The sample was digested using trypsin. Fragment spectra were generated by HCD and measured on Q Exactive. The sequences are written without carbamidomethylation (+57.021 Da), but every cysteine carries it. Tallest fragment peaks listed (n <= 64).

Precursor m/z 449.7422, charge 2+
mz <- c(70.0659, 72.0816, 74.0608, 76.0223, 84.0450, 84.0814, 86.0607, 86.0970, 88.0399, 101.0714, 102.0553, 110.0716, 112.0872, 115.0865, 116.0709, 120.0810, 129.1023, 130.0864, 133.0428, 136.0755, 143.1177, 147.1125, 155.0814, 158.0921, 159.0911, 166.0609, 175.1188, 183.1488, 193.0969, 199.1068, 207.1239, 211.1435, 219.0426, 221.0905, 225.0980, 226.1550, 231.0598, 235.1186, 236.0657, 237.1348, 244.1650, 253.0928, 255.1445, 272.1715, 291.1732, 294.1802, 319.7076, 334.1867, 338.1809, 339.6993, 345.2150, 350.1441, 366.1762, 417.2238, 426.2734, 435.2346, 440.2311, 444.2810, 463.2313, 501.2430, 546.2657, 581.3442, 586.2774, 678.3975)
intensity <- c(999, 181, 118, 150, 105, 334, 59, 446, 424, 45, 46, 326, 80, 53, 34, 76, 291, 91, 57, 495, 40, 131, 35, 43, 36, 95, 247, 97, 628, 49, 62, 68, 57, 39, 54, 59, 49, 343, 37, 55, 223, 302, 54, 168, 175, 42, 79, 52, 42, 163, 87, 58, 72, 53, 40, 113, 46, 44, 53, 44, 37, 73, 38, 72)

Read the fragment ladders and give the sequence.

In neutral form, the 2+ precursor at m/z 449.7422 has a mass of 897.470 Da.

y ladder from the C-terminus, baseline water + proton = 19.018:
y1 147.1125: +128.0947 = K
y2 244.1650: +97.0525 = P
y3 345.2150: +101.0500 = T
y4 444.2810: +99.0660 = V
y5 581.3442: +137.0632 = H
y6 678.3975: +97.0533 = P
Final y -> MH+: 220.08 = a gap consistent with G + Y

These singly charged ions give only part of the sequence: [220.08]PHVTPK.

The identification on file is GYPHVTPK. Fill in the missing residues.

220.08 Da is GY, whose residues add up to 220.085.
The whole peptide comes to 897.471 Da, against 897.470 measured.

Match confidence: 0.99
Assignments: y1 = 147.11 | y2 = 244.17 | y3 = 345.22 | y4 = 444.28 | y5 = 581.34 | y5 2+ = 291.17 | y6 = 678.40 | y6 2+ = 339.70 | b2 = 221.09 | y1-H2O = 129.10 | y1-NH3 = 130.09 | y2-H2O = 226.16 | y4-H2O = 426.27 | a2 = 193.10 | int(TP) = 199.11 | int(PH-CO) = 207.12 | int(PH) = 235.12 | int(HV) = 237.13 | int(PHV) = 334.19 | int(HVT) = 338.18 | int(PHVT) = 435.23 | imm(P) = 70.07 | imm(V) = 72.08 | imm(T) = 74.06 | imm(K-NH3) = 84.08 | imm(H) = 110.07 | imm(Y) = 136.08